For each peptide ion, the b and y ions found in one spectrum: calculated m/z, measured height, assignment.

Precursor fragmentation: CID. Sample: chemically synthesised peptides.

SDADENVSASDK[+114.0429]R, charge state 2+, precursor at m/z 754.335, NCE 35
389.130   3 (b4)
417.257   19 (y2)
495.752   1 (y8++)
518.173   4 (b5)
532.284   10 (y3)
560.273   3 (y9++)
617.787   4 (y10++)
619.316   28 (y4)
632.216   5 (b6)
653.305   18 (y11++)
690.353   21 (y5)
710.819   2 (y12++)
731.284   27 (b7)
777.385   100 (y6)
818.316   5 (b8)
876.453   16 (y7)
889.353   5 (b9)
976.385   2 (b10)
990.496   16 (y8)
1091.412   6 (b11)
1119.539   4 (y9)
1333.550   2 (b12)

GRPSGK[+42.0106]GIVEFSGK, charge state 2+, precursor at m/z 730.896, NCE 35
214.130   3 (b2)
291.166   21 (y3)
311.183   1 (b3)
390.219   2 (y7++)
398.215   6 (b4)
418.729   4 (y8++)
438.235   44 (y4)
447.761   10 (b9++)
455.236   4 (b5)
503.782   2 (y9++)
512.283   13 (b10++)
532.293   3 (y10++)
567.277   37 (y5)
585.817   17 (b11++)
624.335   21 (y12++)
625.342   15 (b6)
629.333   9 (b12++)
657.844   15 (b13++)
666.346   38 (y6)
682.363   11 (b7)
702.386   18 (y13++)
779.430   4 (y7)
795.447   45 (b8)
836.451   15 (y8)
894.516   64 (b9)
1006.557   3 (y9)
1023.558   100 (b10)
1063.578   5 (y10)
1150.610   3 (y11)
1170.627   57 (b11)
1247.663   43 (y12)
1257.659   34 (b12)
1314.680   31 (b13)

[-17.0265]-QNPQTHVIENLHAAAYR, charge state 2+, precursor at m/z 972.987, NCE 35
323.135   2 (b3)
338.182   5 (y2)
409.219   9 (y3)
451.194   4 (b4)
480.257   15 (y4)
551.294   22 (y5)
552.241   15 (b5)
579.307   1 (y10++)
628.841   2 (y11++)
629.315   1 (b11++)
688.353   37 (y6)
689.300   54 (b6)
697.844   19 (b12++)
733.363   4 (b13++)
747.894   14 (y13++)
768.881   4 (b14++)
788.369   48 (b7)
801.437   17 (y7)
804.400   6 (b15++)
860.450   48 (y15++)
885.932   2 (b16++)
901.453   30 (b8)
915.480   38 (y8)
917.471   5 (y16++)
1030.495   20 (b9)
1044.522   54 (y9)
1144.538   12 (b10)
1157.606   100 (y10)
1256.675   48 (y11)
1257.622   53 (b11)
1393.734   26 (y12)
1394.681   34 (b12)
1465.718   11 (b13)
1494.781   6 (y13)
1536.755   8 (b14)
1607.792   5 (b15)
1770.856   4 (b16)

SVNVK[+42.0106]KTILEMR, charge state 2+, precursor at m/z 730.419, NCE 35
301.151   17 (b3)
306.159   39 (y2)
349.713   1 (b6++)
381.713   5 (y6++)
400.219   15 (b4)
435.202   14 (y3)
445.760   3 (y7++)
456.779   4 (b8++)
513.321   4 (b9++)
530.813   16 (y8++)
548.286   20 (y4)
570.325   22 (b5)
577.843   2 (b10++)
580.347   26 (y9++)
637.368   100 (y10++)
643.363   2 (b11++)
661.370   22 (y5)
686.903   16 (y11++)
698.420   40 (b6)
762.418   85 (y6)
799.467   9 (b7)
890.513   91 (y7)
912.551   10 (b8)
1025.635   11 (b9)
1060.618   69 (y8)
1154.678   24 (b10)
1159.687   22 (y9)
1273.730   10 (y10)
1285.718   7 (b11)

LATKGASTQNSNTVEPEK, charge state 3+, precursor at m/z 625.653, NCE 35
185.128   3 (b2)
286.176   3 (b3)
365.708   4 (b8++)
373.208   100 (y3)
408.709   3 (y7++)
414.271   4 (b4)
429.738   16 (b9++)
452.225   3 (y8++)
486.759   32 (b10++)
502.251   50 (y4)
509.246   19 (y9++)
530.275   50 (b11++)
542.330   18 (b6)
573.275   13 (y10++)
587.297   22 (b12++)
601.319   43 (y5)
629.362   6 (b7)
637.820   21 (b13++)
667.315   13 (y12++)
687.355   22 (b14++)
702.367   31 (y6)
730.409   13 (b8)
731.344   7 (y14++)
751.876   93 (b15++)
795.392   3 (y15++)
800.402   4 (b16++)
816.410   43 (y7)
845.916   41 (y16++)
858.468   31 (b9)
864.924   16 (b17++)
881.434   3 (y17++)
903.442   22 (y8)
972.511   7 (b10)
1017.485   26 (y9)
1059.543   3 (b11)

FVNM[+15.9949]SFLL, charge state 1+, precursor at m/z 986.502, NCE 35
361.187   1 (b3)
392.254   1 (y3)
479.286   2 (y4)
508.222   5 (b4)
595.254   7 (b5)
626.322   7 (y5)
740.365   22 (y6)
742.323   43 (b6)
839.433   2 (y7)
855.407   100 (b7)

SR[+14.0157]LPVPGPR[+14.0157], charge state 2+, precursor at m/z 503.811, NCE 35
189.135   10 (y1)
234.650   3 (b4++)
258.156   16 (b2)
270.169   4 (y5++)
284.184   4 (b5++)
286.187   4 (y2)
318.695   9 (y6++)
332.711   2 (b6++)
343.209   10 (y3)
361.221   2 (b7++)
371.240   11 (b3)
375.237   9 (y7++)
409.748   3 (b8++)
440.262   47 (y4)
460.295   7 (y8++)
468.293   4 (b4)
539.330   29 (y5)
567.361   84 (b5)
636.383   100 (y6)
664.414   4 (b6)
721.436   26 (b7)
749.467   57 (y7)
818.488   17 (b8)
919.584   2 (y8)

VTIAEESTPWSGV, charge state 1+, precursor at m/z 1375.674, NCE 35
448.219   1 (y4)
514.287   2 (b5)
545.272   100 (y5)
643.330   10 (b6)
646.320   22 (y6)
730.362   2 (b7)
733.352   15 (y7)
831.409   29 (b8)
862.394   10 (y8)
991.437   13 (y9)
1062.474   16 (y10)
1114.542   21 (b10)
1175.558   8 (y11)
1201.573   45 (b11)
1258.595   22 (b12)
1276.606   3 (y12)

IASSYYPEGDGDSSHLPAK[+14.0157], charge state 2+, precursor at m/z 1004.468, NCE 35
329.218   8 (y3)
442.302   3 (y4)
522.256   2 (b5)
579.361   2 (y5)
662.312   9 (y13++)
666.393   1 (y6)
685.319   8 (b6)
743.844   14 (y14++)
753.425   10 (y7)
825.376   3 (y15++)
868.452   4 (y8)
911.415   3 (b8)
912.408   13 (y17++)
925.474   19 (y9)
947.926   2 (y18++)
1040.501   3 (y10)
1083.463   5 (b10)
1097.522   11 (y11)
1226.565   2 (y12)
1255.511   4 (b12)
1323.618   100 (y13)
1486.681   14 (y14)
1566.634   3 (b15)
1649.744   1 (y15)
1679.718   13 (b16)

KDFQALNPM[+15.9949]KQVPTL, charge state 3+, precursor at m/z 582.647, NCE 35
233.150   2 (y2)
330.202   35 (y3)
352.192   2 (b6++)
409.214   5 (b7++)
429.271   2 (y4)
465.260   53 (y8++)
519.256   1 (b4)
522.281   6 (y9++)
531.258   2 (b9++)
590.293   4 (b5)
659.335   7 (b11++)
685.424   2 (y6)
703.377   7 (b6)
708.869   100 (b12++)
751.905   1 (y13++)
757.395   9 (b13++)
807.919   40 (b14++)
809.419   9 (y14++)
817.420   26 (b7)
929.512   5 (y8)

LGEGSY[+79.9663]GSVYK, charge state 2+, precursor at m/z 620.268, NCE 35
300.155   14 (b3)
310.176   26 (y2)
357.177   4 (b4)
409.245   8 (y3)
442.184   10 (y7++)
444.209   2 (b5)
470.694   12 (y8++)
496.277   5 (y4)
535.216   30 (y9++)
553.298   28 (y5)
563.726   36 (y10++)
687.239   3 (b6)
796.328   28 (y6)
831.292   1 (b8)
883.360   26 (y7)
930.360   7 (b9)
940.381   100 (y8)
1069.424   5 (y9)
1093.424   7 (b10)
1126.445   21 (y10)

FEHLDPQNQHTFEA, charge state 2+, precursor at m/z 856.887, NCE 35
277.118   2 (b2)
366.166   12 (y3)
414.177   17 (b3)
467.214   1 (y4)
527.261   14 (b4)
536.246   3 (y9++)
604.273   7 (y5)
623.784   3 (b10++)
642.288   87 (b5)
674.307   21 (b11++)
718.831   34 (y12++)
732.331   2 (y6)
739.341   10 (b6)
747.842   24 (b12++)
783.353   1 (y13++)
812.363   57 (b13++)
846.374   3 (y7)
867.400   4 (b7)
974.433   1 (y8)
981.442   5 (b8)
1071.485   100 (y9)
1109.501   10 (b9)
1186.512   22 (y10)
1246.560   7 (b10)
1299.596   7 (y11)
1347.608   2 (b11)